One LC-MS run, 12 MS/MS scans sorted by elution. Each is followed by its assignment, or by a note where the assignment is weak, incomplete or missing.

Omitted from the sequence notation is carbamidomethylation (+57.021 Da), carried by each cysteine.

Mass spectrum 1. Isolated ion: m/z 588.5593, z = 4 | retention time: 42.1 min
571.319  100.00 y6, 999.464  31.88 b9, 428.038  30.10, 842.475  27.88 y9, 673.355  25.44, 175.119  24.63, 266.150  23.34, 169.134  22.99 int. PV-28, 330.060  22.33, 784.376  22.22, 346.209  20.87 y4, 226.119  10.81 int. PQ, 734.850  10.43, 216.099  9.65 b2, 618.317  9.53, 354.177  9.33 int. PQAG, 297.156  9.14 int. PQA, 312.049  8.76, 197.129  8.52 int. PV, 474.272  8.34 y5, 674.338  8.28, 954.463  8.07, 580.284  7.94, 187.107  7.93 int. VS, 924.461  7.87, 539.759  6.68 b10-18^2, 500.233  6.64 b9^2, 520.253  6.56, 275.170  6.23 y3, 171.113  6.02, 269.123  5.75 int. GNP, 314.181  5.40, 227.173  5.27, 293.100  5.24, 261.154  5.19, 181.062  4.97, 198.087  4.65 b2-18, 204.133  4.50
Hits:
- SQTVHFQGNPVSVQGTIPQAGAK: 90%

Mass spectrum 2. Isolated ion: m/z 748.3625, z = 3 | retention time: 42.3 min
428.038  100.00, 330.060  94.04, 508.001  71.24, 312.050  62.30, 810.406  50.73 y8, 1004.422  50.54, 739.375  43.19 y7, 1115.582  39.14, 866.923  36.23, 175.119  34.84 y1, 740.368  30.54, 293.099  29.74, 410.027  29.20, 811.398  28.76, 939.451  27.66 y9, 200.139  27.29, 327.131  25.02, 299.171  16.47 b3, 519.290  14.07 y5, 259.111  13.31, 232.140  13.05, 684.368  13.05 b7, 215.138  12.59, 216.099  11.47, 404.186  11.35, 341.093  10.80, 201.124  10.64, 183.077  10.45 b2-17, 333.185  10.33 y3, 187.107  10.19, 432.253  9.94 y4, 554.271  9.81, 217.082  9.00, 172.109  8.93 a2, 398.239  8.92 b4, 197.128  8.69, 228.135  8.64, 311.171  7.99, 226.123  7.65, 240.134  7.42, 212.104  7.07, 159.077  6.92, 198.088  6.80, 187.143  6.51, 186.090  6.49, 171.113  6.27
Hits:
- QAVVSAQSSLDAM(+15.99)EAGYSVGTR: 90%

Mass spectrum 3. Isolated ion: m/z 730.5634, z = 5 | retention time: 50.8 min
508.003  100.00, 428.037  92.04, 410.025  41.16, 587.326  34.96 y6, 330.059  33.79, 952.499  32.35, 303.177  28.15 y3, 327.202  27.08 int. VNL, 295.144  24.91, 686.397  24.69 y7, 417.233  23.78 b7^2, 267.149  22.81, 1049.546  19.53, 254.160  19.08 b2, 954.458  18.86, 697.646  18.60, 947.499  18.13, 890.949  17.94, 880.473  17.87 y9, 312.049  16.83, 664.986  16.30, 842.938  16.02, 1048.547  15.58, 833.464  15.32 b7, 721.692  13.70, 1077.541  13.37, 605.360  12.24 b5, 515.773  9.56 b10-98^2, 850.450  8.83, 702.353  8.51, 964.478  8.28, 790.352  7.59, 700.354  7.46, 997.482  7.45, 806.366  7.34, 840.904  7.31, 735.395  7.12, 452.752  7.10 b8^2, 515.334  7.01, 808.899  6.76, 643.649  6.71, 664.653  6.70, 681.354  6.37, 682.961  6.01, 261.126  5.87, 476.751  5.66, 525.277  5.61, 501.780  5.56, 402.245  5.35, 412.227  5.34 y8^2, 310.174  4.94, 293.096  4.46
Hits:
- RPHTLIDAS(+79.97)GLEVGLPDRQM(+15.99)GNSEVGHVNLGAGR: 55%
- RPHTLIDASGLEVGLPDRQM(+15.99)GNS(+79.97)EVGHVNLGAGR: 30%
Positional isomers that this scan does not fully resolve.

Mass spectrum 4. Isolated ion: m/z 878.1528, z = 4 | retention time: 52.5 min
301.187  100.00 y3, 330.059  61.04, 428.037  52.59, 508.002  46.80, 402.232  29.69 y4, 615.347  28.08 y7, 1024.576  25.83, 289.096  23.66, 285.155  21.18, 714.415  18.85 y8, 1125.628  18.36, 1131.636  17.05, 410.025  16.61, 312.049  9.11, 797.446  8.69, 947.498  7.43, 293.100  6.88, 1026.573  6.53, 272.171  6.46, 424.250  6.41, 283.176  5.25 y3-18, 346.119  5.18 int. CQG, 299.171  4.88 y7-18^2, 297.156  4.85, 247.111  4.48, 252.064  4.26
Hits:
- VICQGFTGSQGTFHSEQAIAY(+79.97)GTQM(+15.99)VGGVTPGK: 30%
- VICQGFTGSQGTFHSEQAIAYGT(+79.97)QM(+15.99)VGGVTPGK: 10%
- VICQGFTGS(+79.97)QGTFHSEQAIAYGTQM(+15.99)VGGVTPGK: 5%
- VICQGFTGSQGTFHS(+79.97)EQAIAYGTQM(+15.99)VGGVTPGK: 5%
Positional isomers that this scan does not fully resolve.

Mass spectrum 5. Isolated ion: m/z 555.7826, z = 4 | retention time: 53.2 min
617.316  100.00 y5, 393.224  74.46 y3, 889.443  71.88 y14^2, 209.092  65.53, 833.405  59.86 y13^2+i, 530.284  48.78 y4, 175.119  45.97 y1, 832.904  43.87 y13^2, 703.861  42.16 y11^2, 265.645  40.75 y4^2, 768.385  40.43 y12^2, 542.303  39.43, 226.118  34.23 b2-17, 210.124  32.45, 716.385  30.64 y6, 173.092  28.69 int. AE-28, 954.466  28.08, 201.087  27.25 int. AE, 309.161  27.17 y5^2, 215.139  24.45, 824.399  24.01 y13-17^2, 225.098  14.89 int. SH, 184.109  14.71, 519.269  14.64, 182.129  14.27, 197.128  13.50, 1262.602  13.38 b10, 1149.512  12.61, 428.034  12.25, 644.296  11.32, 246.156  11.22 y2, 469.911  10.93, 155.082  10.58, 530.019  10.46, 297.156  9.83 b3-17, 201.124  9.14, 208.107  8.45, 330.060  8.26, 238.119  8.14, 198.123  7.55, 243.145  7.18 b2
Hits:
- NKAELEEYREELVSHFAR: 99%

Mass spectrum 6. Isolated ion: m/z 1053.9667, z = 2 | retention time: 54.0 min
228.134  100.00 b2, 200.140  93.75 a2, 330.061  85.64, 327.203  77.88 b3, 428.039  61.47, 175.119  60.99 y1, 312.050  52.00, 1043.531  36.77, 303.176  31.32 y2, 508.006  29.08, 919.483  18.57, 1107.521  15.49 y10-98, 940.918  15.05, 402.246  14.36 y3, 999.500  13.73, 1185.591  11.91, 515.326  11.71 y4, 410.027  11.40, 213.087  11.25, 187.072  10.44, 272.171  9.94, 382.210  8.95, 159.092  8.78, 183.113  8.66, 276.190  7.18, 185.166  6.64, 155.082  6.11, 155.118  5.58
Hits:
- NIVLCCAAGM(+15.99)STS(+79.97)MLVQR: 35%
- NIVLCCAAGM(+15.99)S(+79.97)TSMLVQR: 25%
- NIVLCCAAGM(+15.99)ST(+79.97)SMLVQR: 15%
- NIVLCCAAGMS(+79.97)TSM(+15.99)LVQR: 15%
Positional isomers that this scan does not fully resolve.

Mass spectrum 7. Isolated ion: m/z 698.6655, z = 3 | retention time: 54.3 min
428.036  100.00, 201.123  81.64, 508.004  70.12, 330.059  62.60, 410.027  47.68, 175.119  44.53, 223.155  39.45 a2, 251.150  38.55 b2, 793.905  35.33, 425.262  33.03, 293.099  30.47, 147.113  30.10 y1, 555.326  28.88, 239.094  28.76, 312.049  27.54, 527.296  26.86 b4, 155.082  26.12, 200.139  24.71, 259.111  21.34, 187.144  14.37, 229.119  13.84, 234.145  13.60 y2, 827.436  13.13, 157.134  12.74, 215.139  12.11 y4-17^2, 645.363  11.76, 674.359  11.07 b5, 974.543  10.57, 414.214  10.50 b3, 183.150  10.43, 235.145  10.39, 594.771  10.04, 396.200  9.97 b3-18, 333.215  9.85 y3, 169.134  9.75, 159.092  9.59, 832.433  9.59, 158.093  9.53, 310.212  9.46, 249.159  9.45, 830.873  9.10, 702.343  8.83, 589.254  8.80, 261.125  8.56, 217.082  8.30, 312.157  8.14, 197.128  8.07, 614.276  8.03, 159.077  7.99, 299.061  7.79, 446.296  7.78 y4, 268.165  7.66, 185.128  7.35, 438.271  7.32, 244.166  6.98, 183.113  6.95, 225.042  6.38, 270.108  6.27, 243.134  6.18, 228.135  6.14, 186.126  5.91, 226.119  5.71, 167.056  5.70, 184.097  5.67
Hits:
- HIYLFCS(+79.97)AGMSTSLLVSK: 45%
- HIYLFCSAGMST(+79.97)SLLVSK: 20%
- HIYLFCSAGMS(+79.97)TSLLVSK: 15%
- HIYLFCSAGMSTS(+79.97)LLVSK: 5%
Positional isomers that this scan does not fully resolve.

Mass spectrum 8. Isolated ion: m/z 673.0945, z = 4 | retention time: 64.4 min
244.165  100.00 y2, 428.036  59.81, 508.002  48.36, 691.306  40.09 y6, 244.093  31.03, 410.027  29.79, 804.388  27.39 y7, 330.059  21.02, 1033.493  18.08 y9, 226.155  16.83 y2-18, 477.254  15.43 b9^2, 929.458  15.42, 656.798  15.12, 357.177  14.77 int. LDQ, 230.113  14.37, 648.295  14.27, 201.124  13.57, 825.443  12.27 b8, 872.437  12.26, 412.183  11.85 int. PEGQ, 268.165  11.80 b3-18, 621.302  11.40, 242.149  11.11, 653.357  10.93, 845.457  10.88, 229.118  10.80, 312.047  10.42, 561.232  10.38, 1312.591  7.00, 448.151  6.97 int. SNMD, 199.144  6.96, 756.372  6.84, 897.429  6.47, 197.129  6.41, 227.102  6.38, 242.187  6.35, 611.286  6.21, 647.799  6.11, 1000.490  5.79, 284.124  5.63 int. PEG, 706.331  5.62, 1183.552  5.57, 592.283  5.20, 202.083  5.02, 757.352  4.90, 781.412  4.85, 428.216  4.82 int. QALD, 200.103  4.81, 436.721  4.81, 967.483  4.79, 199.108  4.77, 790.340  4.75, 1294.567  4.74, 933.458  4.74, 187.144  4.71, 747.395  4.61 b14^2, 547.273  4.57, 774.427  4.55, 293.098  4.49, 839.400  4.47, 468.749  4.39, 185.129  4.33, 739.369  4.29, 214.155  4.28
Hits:
- ATLKPEGQQALDQLYTQLSNMDPK: 90%

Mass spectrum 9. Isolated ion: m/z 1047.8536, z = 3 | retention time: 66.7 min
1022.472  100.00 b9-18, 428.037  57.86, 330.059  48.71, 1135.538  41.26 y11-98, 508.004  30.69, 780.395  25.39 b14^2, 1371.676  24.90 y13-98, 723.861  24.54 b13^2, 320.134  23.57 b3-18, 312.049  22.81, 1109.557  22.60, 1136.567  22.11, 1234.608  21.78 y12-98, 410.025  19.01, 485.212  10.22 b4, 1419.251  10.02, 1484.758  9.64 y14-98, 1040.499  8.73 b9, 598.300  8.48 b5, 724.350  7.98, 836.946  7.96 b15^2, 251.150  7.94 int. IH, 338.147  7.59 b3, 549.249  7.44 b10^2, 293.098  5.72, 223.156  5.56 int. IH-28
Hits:
- HAEFLAQQDGVIHLLHVLPGSAS(+79.97)FTMSR: 25%
- HAEFLAQQDGVIHLLHVLPGSASFTMS(+79.97)R: 25%
- HAEFLAQQDGVIHLLHVLPGS(+79.97)ASFTMSR: 25%
- HAEFLAQQDGVIHLLHVLPGSASFT(+79.97)MSR: 15%
Positional isomers that this scan does not fully resolve.

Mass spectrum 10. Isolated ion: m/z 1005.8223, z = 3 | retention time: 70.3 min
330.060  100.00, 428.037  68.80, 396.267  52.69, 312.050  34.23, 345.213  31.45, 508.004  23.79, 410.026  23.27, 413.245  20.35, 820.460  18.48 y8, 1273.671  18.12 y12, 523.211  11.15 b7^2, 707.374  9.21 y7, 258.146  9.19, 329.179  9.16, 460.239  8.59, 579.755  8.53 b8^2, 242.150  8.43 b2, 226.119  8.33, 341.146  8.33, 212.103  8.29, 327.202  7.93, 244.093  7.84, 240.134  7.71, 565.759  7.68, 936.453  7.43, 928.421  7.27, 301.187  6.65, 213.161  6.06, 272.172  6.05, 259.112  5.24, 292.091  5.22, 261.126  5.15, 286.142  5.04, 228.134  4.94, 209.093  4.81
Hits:
- LQQY(+79.97)REM(+15.99)LIADGIDPNELLSTMAAVK: 60%

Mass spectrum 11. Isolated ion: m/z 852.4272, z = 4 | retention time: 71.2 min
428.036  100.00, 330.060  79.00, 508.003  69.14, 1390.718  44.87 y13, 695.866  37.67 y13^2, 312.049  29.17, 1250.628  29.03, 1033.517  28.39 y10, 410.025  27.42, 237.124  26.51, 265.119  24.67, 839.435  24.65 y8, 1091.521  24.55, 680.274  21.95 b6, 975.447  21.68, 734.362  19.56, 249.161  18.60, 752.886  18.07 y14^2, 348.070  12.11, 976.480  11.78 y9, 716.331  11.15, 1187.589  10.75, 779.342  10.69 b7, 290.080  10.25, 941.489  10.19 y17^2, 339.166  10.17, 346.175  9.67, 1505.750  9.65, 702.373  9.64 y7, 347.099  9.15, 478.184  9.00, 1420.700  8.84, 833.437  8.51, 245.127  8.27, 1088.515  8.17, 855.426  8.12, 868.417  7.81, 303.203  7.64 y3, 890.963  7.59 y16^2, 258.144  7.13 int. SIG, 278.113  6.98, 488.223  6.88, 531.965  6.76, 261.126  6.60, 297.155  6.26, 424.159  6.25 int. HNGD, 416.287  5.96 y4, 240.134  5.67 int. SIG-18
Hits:
- AVCEGYVYNSIGIVTYLNPFIGHHNGDIVGK: 90%

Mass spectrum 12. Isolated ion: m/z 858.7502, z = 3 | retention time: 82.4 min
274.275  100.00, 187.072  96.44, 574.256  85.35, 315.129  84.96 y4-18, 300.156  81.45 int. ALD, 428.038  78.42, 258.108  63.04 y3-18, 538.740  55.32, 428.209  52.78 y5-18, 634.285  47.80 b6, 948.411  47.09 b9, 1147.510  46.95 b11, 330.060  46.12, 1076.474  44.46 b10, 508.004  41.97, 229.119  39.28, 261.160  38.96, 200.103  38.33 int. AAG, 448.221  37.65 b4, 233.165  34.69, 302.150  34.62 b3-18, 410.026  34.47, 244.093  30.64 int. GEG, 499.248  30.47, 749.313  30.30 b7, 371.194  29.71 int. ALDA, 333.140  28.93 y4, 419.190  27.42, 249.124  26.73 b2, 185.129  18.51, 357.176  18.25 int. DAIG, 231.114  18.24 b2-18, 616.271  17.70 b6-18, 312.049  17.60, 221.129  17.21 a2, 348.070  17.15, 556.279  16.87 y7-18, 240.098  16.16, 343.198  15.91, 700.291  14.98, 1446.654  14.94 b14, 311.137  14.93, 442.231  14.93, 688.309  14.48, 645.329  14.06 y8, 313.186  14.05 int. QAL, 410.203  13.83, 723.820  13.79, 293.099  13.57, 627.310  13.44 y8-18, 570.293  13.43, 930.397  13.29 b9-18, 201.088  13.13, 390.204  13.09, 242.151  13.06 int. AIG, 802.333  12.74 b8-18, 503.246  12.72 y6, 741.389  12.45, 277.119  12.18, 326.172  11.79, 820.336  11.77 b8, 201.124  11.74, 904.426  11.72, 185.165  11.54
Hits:
- FTAQGEDAQQALDAIGEAIAAGLGEGA: 90%

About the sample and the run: Organism: Klebsiella pneumoniae. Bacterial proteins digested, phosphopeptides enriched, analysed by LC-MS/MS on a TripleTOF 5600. The sample: extract: phosphopeptide enrichment. Protease: trypsin. Acquisition instrument: TripleTOF 5600.